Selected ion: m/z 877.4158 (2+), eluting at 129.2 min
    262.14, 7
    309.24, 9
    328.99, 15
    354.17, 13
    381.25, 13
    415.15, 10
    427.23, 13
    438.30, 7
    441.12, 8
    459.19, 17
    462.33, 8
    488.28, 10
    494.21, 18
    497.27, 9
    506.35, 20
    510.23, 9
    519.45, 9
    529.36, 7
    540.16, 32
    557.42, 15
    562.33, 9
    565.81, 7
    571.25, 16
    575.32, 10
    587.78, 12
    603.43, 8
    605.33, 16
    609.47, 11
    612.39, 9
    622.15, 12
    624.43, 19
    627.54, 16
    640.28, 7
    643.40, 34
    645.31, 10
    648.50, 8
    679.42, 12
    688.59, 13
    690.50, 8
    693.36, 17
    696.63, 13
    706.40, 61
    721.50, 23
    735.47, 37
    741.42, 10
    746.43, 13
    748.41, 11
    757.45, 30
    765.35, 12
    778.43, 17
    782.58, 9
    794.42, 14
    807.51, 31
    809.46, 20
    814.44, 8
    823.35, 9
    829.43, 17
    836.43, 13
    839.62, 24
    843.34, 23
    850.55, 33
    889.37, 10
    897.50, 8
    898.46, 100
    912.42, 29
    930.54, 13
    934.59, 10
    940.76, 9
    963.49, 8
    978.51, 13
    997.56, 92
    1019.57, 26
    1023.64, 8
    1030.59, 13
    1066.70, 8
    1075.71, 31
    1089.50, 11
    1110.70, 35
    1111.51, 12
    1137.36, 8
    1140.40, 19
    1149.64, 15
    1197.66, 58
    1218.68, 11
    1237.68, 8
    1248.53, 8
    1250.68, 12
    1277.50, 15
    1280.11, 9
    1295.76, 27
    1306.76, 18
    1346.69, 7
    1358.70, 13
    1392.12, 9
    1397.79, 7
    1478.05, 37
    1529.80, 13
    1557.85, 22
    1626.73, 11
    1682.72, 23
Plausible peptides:
1. DNPMVSLVYNDGSNTK, 0.99
Chemical formula: C73H116N20O28S | Bonds covered: 6 of 15 | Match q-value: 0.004
Peak annotations: 309.24: b3-H2O, 506.35: y5, 529.36: a5, 557.42: b5, 735.47: y7, 757.45: b7, 898.46: y8, 997.56: y9, 1019.57: b9, 1110.70: y10, 1111.51: y10 isotope, 1197.66: y11, 1248.53: b11

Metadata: The sample analysed here came from Leishmania donovani. Enzyme: trypsin. Acquired on LTQ Orbitrap Velos. Fragments were measured at unit resolution, so match them within 0.5 m/z.